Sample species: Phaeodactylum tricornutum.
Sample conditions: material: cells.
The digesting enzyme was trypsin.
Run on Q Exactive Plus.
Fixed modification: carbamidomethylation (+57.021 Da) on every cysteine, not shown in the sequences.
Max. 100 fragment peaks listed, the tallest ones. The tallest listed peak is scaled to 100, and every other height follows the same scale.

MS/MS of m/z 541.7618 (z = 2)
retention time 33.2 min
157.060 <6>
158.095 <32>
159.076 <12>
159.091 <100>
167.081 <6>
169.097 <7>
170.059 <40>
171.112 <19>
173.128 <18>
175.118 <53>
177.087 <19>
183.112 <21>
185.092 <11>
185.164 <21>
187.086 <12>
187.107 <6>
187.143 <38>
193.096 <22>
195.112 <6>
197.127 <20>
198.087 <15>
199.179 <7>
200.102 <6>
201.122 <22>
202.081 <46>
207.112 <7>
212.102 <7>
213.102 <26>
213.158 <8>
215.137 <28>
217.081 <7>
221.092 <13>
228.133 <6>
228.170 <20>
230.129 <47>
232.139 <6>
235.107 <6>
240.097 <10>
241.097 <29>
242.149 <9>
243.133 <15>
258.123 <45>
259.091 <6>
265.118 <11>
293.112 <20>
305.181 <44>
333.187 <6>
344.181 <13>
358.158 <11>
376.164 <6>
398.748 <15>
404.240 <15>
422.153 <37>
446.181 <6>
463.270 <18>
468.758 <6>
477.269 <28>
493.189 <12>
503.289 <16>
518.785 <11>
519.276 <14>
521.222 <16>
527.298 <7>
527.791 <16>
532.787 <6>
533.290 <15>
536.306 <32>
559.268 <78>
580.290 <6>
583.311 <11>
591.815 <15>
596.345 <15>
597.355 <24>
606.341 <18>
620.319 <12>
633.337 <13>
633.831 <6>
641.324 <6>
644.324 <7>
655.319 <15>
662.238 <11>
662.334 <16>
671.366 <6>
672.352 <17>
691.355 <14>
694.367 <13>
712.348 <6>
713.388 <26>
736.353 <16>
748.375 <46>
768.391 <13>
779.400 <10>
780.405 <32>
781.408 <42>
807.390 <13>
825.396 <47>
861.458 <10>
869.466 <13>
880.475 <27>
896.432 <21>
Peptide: WAYEEVKSA
Estimated probability: 99%
Modifications: none | Monoisotopic mass: 1081.5080 Da | Mass error: +0.9 ppm | Protein match: phosphoserine transaminase (PSAT, B7FRD6) | Location: 401-409 | Organism: Phaeodactylum tricornutum | Observed mass: 1081.509 Da | Order taken from the database: E5-V6, S8-A9
Fragment ions:
159.076,y2-H2O
159.091,imm W
177.087,y2
230.129,a2
258.123,b2
305.181,y3
358.158,internal-EEV
422.153,internal-YEE
493.189,internal-AYEE
521.222,internal-YEEV
533.290,y5
644.324,y6-H2O
662.334,y6
807.390,y7-H2O
825.396,y7
896.432,y8